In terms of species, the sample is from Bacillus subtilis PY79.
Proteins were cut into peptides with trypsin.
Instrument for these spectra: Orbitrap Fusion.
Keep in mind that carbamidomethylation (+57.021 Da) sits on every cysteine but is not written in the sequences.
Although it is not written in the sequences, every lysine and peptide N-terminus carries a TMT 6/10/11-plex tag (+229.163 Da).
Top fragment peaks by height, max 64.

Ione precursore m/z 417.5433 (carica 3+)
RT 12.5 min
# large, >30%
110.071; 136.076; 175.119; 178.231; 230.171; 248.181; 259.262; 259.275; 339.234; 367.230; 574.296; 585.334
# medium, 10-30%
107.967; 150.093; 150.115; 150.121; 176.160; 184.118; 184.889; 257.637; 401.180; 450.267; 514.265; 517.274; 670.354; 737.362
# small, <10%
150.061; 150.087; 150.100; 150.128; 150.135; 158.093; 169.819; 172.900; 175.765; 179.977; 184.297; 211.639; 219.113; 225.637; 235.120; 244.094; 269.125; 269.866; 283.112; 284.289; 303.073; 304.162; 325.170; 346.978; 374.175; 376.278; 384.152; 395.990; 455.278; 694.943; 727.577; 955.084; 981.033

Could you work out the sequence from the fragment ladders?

The neutral mass calculated from the precursor m/z 417.5433 and charge 3+ is 1249.608 Da.

Here is the y series, read from the C-terminus and starting from water plus a proton (19.018):
y1 175.119: +156.101 = R
y2 304.162: +129.043 = E
y4 517.274: +213.112 = maybe G + R, or N + V; order not shown
y5 574.296: +57.022 = G
y6 737.362: +163.066 = Y
From the last y ion to the intact peptide (MH+): 513.25 = maybe H + M(+15.99), after taking off the terminal +229.16; order not shown

b series read N-terminus first; origin at a proton (1.007):
b1 367.230: +366.223 = H with the terminal +229.16
b2 514.265: +147.035 = M(+15.99)

From these steps alone: HM(ox)YG<213.112>ER.

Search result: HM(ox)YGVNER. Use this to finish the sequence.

Gap 213.112 -> VN (213.111)
Its calculated mass is 1249.608 Da, and the precursor gives 1249.608.

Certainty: 0.99
Assignments: 110.071 -> imm H, 136.076 -> imm Y, 158.093 -> y1-NH3, 175.119 -> y1, 184.118 -> b1++, 230.171 -> whole tag, 244.094 -> internal-NE, 257.637 -> b2++, 304.162 -> y2, 339.234 -> a1, 367.230 -> b1, 401.180 -> y3-NH3, 450.267 -> b2-CH4SO, 514.265 -> b2, 517.274 -> y4, 574.296 -> y5, 670.354 -> b4-CH4SO, 737.362 -> y6